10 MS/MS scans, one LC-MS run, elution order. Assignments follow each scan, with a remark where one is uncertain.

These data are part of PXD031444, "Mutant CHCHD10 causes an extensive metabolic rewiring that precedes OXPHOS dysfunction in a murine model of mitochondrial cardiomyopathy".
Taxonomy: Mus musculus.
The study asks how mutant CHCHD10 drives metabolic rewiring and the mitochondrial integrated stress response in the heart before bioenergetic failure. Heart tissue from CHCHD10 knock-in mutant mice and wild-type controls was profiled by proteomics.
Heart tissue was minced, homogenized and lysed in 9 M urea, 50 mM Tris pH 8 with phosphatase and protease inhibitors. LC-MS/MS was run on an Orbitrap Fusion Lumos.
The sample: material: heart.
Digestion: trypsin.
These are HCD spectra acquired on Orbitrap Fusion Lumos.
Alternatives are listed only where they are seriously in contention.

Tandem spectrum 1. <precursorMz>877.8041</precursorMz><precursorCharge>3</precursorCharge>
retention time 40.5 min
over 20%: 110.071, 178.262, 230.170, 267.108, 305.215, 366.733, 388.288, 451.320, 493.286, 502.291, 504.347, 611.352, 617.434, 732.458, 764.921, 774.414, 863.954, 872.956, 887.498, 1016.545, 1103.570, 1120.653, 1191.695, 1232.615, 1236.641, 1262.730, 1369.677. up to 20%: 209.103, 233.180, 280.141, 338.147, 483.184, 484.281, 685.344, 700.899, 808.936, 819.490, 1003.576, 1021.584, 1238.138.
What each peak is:
| m/z | ion |
|---|---|
| 451.320 | y1 |
| 611.352 | y2 |
| 774.414 | y3 |
| 887.498 | y4 |
| 1016.545 | y5 |
| 1103.570 | y6 |
| 1232.615 | y7 |
| 1369.677 | y8 |
| 685.344 | y8++ |
| 504.347 | b2 |
| 617.434 | b3 |
| 732.458 | b4 |
| 366.733 | b4++ |
| 819.490 | b5 |
| 1021.584 | b7 |
| 1120.653 | b8 |
| 1191.695 | b9 |
| 1262.730 | b10 |
| 764.921 | b12++ |
| 872.956 | b14++ |
| 1003.576 | b7-H2O |
| 502.291 | b7-H2O++ |
| 863.954 | b14-H2O++ |
| 209.103 | int AH |
| 267.108 | int HE |
| 280.141 | int AAH |
| 338.147 | int AHE |
| 483.184 | int HESE |
| 110.071 | immonium H |
| 305.215 | cleaved tag |
Interpretation: K[TMTpro]ALDSTTVAAHESEIYC[Carbamidomethyl]K[TMTpro]
Est. probability: 95%

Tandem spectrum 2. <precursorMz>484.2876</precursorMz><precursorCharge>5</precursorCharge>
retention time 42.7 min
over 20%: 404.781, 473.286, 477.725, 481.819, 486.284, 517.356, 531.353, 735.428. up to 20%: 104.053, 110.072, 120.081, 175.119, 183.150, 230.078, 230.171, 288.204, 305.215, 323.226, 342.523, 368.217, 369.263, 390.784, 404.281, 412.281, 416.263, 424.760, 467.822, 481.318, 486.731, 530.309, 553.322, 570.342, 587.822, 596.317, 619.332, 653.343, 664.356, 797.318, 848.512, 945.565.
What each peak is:
| m/z | ion |
|---|---|
| 175.119 | y1 |
| 288.204 | y2 |
| 416.263 | y3 |
| 553.322 | y4 |
| 369.263 | b1++ |
| 404.781 | b2++ |
| 481.819 | b4++ |
| 531.353 | b5++ |
| 230.078 | int DN |
| 104.053 | immonium M |
| 110.072 | immonium H |
| 305.215 | cleaved tag |
Interpretation: [TMTpro]-K[TMTpro]APGVMDNPLVMHQLR as its M+3 isotope
Est. probability: 90%

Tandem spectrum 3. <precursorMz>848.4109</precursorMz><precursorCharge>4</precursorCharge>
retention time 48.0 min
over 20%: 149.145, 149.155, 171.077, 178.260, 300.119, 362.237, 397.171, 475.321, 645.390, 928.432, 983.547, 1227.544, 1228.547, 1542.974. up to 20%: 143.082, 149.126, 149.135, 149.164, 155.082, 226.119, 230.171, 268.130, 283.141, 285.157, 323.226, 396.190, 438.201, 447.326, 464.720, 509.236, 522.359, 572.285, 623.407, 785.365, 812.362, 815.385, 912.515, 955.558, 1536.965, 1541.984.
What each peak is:
| m/z | ion |
|---|---|
| 815.385 | y9 |
| 928.432 | y10 |
| 464.720 | y10++ |
| 1227.544 | y13 |
| 812.362 | y17++ |
| 362.237 | b1 |
| 475.321 | b2 |
| 645.390 | b4 |
| 912.515 | b7 |
| 983.547 | b8 |
| 447.326 | a2 |
| 955.558 | a8 |
| 143.082 | int P[Oxidation]G-CO |
| 155.082 | int PG |
| 171.077 | int P[Oxidation]G |
| 226.119 | int PQ |
| 268.130 | int GP[Oxidation]P |
| 283.141 | int GPQ |
| 300.119 | int P[Oxidation]GE |
| 396.190 | int P[Oxidation]GPQ |
| 397.171 | int PP[Oxidation]GE |
| 438.201 | int P[Oxidation]GP[Oxidation]PG |
| 509.236 | int P[Oxidation]GP[Oxidation]PGA |
| 1228.547 | y13 isotope |
Interpretation: [TMTpro]-GLP[Oxidation]GP[Oxidation]PGAP[Oxidation]GPQGFQGPP[Oxidation]GEP[Oxidation]GEP[Oxidation]GGSGPMGPR
Est. probability: 20%
Competing matches: [TMTpro]-GLP[Oxidation]GPP[Oxidation]GAP[Oxidation]GPQGFQGP[Oxidation]PGEP[Oxidation]GEP[Oxidation]GGSGPMGPR, probability 15%
Positional isomers that this scan does not fully resolve.

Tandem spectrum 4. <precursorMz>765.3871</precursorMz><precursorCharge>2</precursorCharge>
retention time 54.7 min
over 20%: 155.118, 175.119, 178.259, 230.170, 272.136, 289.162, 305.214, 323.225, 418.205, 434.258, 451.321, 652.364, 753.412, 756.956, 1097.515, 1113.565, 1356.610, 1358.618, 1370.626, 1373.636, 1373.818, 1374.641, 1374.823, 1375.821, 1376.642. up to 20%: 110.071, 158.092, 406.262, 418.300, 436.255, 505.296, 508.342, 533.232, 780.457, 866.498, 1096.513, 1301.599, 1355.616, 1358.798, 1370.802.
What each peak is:
| m/z | ion |
|---|---|
| 175.119 | y1 |
| 289.162 | y2 |
| 418.205 | y3 |
| 533.232 | y4 |
| 1096.513 | y9 |
| 434.258 | b1 |
| 505.296 | b2 |
| 652.364 | b3 |
| 753.412 | b4 |
| 866.498 | b5 |
| 158.092 | y1-NH3 |
| 272.136 | y2-NH3 |
| 406.262 | a1 |
| 305.214 | cleaved tag |
Interpretation: [TMTpro]-EAFTIMDQ[Deamidated]NR
Est. probability: 98%

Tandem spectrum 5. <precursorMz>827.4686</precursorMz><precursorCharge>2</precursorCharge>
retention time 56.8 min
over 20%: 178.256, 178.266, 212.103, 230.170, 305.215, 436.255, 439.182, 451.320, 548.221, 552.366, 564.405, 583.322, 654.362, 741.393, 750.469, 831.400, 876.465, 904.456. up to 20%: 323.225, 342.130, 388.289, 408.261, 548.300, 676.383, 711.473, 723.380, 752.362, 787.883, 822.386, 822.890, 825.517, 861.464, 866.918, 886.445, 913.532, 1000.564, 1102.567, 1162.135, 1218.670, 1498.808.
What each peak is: -
Interpretation: no reliable match

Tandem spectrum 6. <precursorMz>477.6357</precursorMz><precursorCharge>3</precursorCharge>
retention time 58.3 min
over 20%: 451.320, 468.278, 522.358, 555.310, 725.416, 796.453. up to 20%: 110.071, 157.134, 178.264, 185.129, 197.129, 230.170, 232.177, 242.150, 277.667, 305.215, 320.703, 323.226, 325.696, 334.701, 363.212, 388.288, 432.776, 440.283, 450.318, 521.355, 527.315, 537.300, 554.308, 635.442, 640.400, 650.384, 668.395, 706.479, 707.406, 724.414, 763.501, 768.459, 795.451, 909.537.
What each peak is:
| m/z | ion |
|---|---|
| 451.320 | y1 |
| 522.358 | y2 |
| 635.442 | y3 |
| 706.479 | y4 |
| 763.501 | y5 |
| 468.278 | b1 |
| 555.310 | b2 |
| 668.395 | b3 |
| 725.416 | b4 |
| 796.453 | b5 |
| 909.537 | b6 |
| 537.300 | b2-H2O |
| 650.384 | b3-H2O |
| 707.406 | b4-H2O |
| 440.283 | a1 |
| 527.315 | a2 |
| 640.400 | a3 |
| 768.459 | a5 |
| 157.134 | int AL-CO |
| 185.129 | int AL |
| 242.150 | int IGA |
| 305.215 | cleaved tag |
Interpretation: [TMTpro]-YSIGALAK[TMTpro]
Est. probability: 99%

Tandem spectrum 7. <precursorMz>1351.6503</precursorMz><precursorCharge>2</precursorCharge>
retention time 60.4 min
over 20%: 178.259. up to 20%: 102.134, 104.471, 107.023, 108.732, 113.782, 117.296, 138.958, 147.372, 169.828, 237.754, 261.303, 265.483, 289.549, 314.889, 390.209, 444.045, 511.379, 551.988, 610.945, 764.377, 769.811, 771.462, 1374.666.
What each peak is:
| m/z | ion |
|---|---|
| 390.209 | y3 |
| 1374.666 | y13 |
| 764.377 | b5 |
Interpretation: [TMTpro]-GEASDYATLDVTGGAYTTYASQR as its M+1 isotope
Est. probability: 60%

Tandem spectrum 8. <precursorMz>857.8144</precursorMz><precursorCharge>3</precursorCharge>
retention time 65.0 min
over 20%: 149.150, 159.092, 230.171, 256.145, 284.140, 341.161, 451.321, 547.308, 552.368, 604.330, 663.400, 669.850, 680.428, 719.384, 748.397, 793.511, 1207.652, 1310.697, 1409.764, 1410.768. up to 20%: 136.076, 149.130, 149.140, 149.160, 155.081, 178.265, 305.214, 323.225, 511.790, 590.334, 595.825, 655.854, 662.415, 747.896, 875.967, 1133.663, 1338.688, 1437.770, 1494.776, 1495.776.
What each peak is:
| m/z | ion |
|---|---|
| 451.321 | y1 |
| 552.368 | y2 |
| 680.428 | y3 |
| 793.511 | y4 |
| 1133.663 | y7 |
| 511.790 | b6++ |
| 547.308 | b7++ |
| 1207.652 | b8 |
| 604.330 | b8++ |
| 1338.688 | b9 |
| 669.850 | b9++ |
| 1437.770 | b10 |
| 719.384 | b10++ |
| 1494.776 | b11 |
| 747.896 | b11++ |
| 662.415 | y3-H2O |
| 663.400 | y3-NH3 |
| 1310.697 | a9 |
| 1409.764 | a10 |
| 155.081 | int GP |
| 256.145 | int PW-CO |
| 284.140 | int PW |
| 341.161 | int GPW |
| 159.092 | immonium W |
| 305.214 | cleaved tag |
| 748.397 | b11++ isotope |
| 1410.768 | a10 isotope |
| 1495.776 | b11 isotope |
Interpretation: [TMTpro]-RQFASQANMVGPWIQTK[TMTpro] as its M+1 isotope
Est. probability: 99%

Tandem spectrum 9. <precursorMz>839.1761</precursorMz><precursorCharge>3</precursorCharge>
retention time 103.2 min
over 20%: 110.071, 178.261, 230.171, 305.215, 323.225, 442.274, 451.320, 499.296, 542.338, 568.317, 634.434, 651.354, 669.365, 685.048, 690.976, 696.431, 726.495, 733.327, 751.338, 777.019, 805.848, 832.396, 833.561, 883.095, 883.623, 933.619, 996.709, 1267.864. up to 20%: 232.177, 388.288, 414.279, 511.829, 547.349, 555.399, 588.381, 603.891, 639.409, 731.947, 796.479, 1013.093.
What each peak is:
| m/z | ion |
|---|---|
| 451.320 | y1 |
| 883.623 | y2 |
| 996.709 | y3 |
| 555.399 | y4++ |
| 1267.864 | y6 |
| 634.434 | y6++ |
| 690.976 | y7++ |
| 726.495 | y8++ |
| 777.019 | y9++ |
| 833.561 | y10++ |
| 883.095 | y11++ |
| 933.619 | y12++ |
| 442.274 | b1 |
| 499.296 | b2 |
| 751.338 | b4 |
| 733.327 | b4-H2O |
| 832.396 | b5-H2O |
| 414.279 | a1 |
| 110.071 | immonium H |
| 305.215 | cleaved tag |
Interpretation: [TMTpro]-HGC[Trioxidation]TVLTALGTILK[TMTpro]K[TMTpro]
Est. probability: 90%

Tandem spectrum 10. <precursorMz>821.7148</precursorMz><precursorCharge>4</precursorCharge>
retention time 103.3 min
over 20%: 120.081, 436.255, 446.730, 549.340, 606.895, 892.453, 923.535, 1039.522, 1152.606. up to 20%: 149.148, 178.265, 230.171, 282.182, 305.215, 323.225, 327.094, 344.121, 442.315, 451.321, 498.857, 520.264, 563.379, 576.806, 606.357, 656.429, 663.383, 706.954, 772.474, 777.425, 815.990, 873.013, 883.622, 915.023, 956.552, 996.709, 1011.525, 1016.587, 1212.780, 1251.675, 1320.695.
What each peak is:
| m/z | ion |
|---|---|
| 451.321 | y1 |
| 883.622 | y2 |
| 442.315 | y2++ |
| 996.709 | y3 |
| 498.857 | y3++ |
| 563.379 | y4++ |
| 1212.780 | y5 |
| 606.895 | y5++ |
| 656.429 | y6++ |
| 706.954 | y7++ |
| 772.474 | y8++ |
| 815.990 | y9++ |
| 873.013 | y10++ |
| 923.535 | y11++ |
| 1016.587 | y13++ |
| 436.255 | b1 |
| 549.340 | b2 |
| 606.357 | b3 |
| 663.383 | b4 |
| 777.425 | b5 |
| 892.453 | b6 |
| 1039.522 | b7 |
| 1152.606 | b8 |
| 1251.675 | b9 |
| 915.023 | y11-NH3++ |
| 1320.695 | b10-H2O |
| 1011.525 | a7 |
| 344.121 | int GGND |
| 120.081 | immonium F |
| 305.215 | cleaved tag |
Interpretation: [TMTpro]-MLGGNDFLVSVTNSMTVSELK[TMTpro]K[TMTpro] as its M+1 isotope
Est. probability: 99%